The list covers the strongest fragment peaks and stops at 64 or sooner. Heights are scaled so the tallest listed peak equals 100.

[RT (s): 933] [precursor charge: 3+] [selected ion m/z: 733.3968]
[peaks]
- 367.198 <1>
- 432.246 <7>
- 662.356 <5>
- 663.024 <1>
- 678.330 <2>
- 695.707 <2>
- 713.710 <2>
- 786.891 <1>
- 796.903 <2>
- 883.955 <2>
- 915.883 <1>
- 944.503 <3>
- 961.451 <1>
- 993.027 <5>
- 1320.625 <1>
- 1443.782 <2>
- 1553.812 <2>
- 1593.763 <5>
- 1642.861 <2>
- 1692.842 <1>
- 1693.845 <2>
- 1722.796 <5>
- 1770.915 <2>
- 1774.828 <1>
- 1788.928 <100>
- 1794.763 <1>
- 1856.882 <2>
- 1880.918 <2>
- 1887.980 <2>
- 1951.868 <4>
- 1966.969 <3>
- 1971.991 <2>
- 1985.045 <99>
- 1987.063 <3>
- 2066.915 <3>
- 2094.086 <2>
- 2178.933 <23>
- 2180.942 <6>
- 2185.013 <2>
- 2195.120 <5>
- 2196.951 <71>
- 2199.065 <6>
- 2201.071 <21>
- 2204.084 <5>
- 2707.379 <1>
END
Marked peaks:
y4 432.246
y13^2+ 796.903
y15 1788.928
y16 1887.980
y16^2+ 944.503
y17 1985.045
y17^2+ 993.027
y17^3+ 662.356
b15^2+ 883.955
y15-H2O 1770.915
Peptide call: NVPVPVYC[Carbamidomethyl]RPLVEKDPSTK (confidence 90%)
Chemical formula: C98H160N26O29S; Mass error: +5.5 ppm; Precursor neutral mass: 2197.169 Da

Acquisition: Sample from Mus musculus. The sample: extract: BONCAT-labelled protein enrichment (DBCO beads). Proteins were digested with trypsin. MS instrument: timsTOF Pro.